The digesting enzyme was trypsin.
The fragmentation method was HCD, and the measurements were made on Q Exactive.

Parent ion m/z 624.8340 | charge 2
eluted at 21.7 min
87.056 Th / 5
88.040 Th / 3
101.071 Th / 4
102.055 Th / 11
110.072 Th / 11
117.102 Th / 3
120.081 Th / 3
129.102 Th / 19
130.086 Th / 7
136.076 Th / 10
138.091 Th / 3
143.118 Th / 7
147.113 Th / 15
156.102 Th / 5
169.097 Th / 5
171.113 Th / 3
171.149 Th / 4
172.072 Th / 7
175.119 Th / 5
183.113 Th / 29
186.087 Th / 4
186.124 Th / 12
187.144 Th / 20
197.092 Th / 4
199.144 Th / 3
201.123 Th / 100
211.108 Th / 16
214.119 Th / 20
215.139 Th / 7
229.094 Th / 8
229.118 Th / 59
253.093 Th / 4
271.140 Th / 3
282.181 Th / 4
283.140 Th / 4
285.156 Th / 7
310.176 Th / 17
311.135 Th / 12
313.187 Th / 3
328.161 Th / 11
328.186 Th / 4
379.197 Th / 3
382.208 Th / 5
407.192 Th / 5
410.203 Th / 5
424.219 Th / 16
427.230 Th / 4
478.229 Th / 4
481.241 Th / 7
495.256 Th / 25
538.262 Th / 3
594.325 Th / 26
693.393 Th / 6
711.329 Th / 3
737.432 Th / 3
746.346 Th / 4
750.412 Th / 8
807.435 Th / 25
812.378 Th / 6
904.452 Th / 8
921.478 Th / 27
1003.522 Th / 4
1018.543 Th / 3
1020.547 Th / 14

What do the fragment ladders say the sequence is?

The precursor ion (m/z 624.8340, charge 2+) has a neutral mass of 1247.653 Da.

y series, C-terminal end first, starting from the mass of water plus a proton (19.018):
y1 147.113: +128.095 = K
y2 310.176: +163.063 = Y
y3 424.219: +114.043 = N
y4 495.256: +71.037 = A
y5 594.325: +99.069 = V
y6 693.393: +99.068 = V
y7 750.412: +57.019 = G
y8 807.435: +57.023 = G
y9 921.478: +114.043 = N
y10 1020.547: +99.069 = V
Gap between the last y ion and the whole peptide (MH+): 228.11 = possibly D + L/I, or E + V

b series, read from the N-terminus, beginning at a proton (1.007):
b2 229.118: +228.111 = possibly D + L/I, or E + V, or M + P
b3 328.186: +99.068 = V

So far the sequence reads [gap 228.111]VNGGVVANYK, with masses in place of the unread parts.

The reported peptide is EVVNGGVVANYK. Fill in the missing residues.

The gap of 228.111 is EV, calculated 228.111.
The peptide's calculated mass is 1247.651 Da.

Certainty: 99%
Peaks accounted for: 147.113 -> y1 | 310.176 -> y2 | 424.219 -> y3 | 495.256 -> y4 | 594.325 -> y5 | 693.393 -> y6 | 750.412 -> y7 | 807.435 -> y8 | 921.478 -> y9 | 1020.547 -> y10 | 229.118 -> b2 | 328.186 -> b3 | 129.102 -> y1-H2O | 130.086 -> y1-NH3 | 407.192 -> y3-NH3 | 478.229 -> y4-NH3 | 904.452 -> y9-NH3 | 1003.522 -> y10-NH3 | 211.108 -> b2-H2O | 481.241 -> b5-H2O | 538.262 -> b6-H2O | 102.055 -> a1 | 201.123 -> a2 | 143.118 -> internal VA-CO | 171.113 -> internal VA | 171.149 -> internal VV-CO | 172.072 -> internal NG | 186.087 -> internal AN | 186.124 -> internal VN-CO | 199.144 -> internal VV | 214.119 -> internal VN | 229.094 -> internal NGG | 271.140 -> internal VNG | 285.156 -> internal VAN | 313.187 -> internal VVN | 328.161 -> internal VNGG | 87.056 -> imm N | 136.076 -> imm Y